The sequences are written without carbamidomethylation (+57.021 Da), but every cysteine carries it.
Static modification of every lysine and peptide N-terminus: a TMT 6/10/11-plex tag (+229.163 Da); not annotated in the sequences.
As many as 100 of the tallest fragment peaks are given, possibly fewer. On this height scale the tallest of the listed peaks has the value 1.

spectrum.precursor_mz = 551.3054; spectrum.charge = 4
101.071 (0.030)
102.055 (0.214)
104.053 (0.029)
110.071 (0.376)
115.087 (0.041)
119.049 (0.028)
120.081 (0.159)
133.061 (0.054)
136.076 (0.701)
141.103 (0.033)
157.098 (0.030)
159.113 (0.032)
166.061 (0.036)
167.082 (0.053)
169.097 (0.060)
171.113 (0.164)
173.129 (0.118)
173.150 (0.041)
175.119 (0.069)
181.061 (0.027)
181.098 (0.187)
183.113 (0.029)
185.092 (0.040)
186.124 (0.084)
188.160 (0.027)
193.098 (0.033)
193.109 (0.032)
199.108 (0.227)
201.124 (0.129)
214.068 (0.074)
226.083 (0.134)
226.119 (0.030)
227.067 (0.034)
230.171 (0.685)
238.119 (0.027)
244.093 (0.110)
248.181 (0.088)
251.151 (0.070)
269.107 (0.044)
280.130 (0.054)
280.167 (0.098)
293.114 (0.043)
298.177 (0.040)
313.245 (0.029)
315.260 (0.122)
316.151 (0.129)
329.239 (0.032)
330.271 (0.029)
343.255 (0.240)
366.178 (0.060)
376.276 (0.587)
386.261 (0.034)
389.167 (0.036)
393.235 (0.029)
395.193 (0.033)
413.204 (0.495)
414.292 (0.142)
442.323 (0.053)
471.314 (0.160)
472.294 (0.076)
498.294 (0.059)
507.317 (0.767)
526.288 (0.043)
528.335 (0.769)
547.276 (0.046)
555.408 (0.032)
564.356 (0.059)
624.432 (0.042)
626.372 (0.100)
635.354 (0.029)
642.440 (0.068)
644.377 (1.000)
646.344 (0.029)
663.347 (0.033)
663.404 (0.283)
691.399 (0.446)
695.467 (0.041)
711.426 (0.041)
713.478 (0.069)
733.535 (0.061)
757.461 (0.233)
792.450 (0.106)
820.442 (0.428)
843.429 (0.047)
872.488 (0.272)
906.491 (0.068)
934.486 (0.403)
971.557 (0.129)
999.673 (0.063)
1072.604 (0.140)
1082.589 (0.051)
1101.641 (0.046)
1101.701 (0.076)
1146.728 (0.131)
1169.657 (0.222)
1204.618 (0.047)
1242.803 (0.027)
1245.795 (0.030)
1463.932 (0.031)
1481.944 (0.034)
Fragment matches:
102.055 Imm-E
104.053 Imm-M
110.071 Imm-H
136.076 Imm-Y
171.113 int PT-CO
173.129 int TV-CO
181.098 int PT-H2O
183.113 int TV-H2O
199.108 int PT
201.124 int TV
226.083 int EN-H2O
230.171 whole tag
244.093 int EN
251.151 int IH
269.107 int HM
280.167 int VPT-H2O
293.114 int YE
298.177 int VPT
315.260 a1
316.151 int TVD
343.255 b1
366.178 int DIH
376.276 y1
413.204 int PTVD
414.292 b2
471.314 b3
507.317 y2
526.288 int PTVDI
528.335 b4
644.377 y3
663.347 int PTVDIH
663.404 a5
691.399 b5
757.461 y4
792.450 a6
820.442 b6
872.488 y5
906.491 a7
934.486 b7
971.557 y6
1072.604 y7
1169.657 y8
Peptide candidates:
1) LAGGYENVPTVDIHMK 99%
Modifications: only the fixed ones
Molecular formula: C93[13C]8H162N22[15N]2O28S
Monoisotopic mass: 2201.1920 Da
Mass error: +0.2 ppm
Share of listed intensity explained: 79%
Protein match: Multifunctional procollagen lysine hydroxylase and glycosyltransferase LH3 (PLOD3, O60568)
Location: 600-615
Organism: Homo sapiens
Precursor neutral mass: 2201.192 Da
Order not shown by the fragments: none

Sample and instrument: Origin (species): Homo sapiens. Conditions of this sample: strain: iPSC line with NKX2-1 GFP and SFTPC tdTomato reporters; material: iPSC-derived alveolar epithelial type 2 cells; genotype: doxycycline-inducible KRAS G12D in AAVS1; extract: whole proteome; tmt mix: doxycycline vs vehicle. Peptides were generated by digestion with trypsin. Mass spectrometer used: Q Exactive HF-X. Charge deconvolution was applied to those fragments whose charge was readable.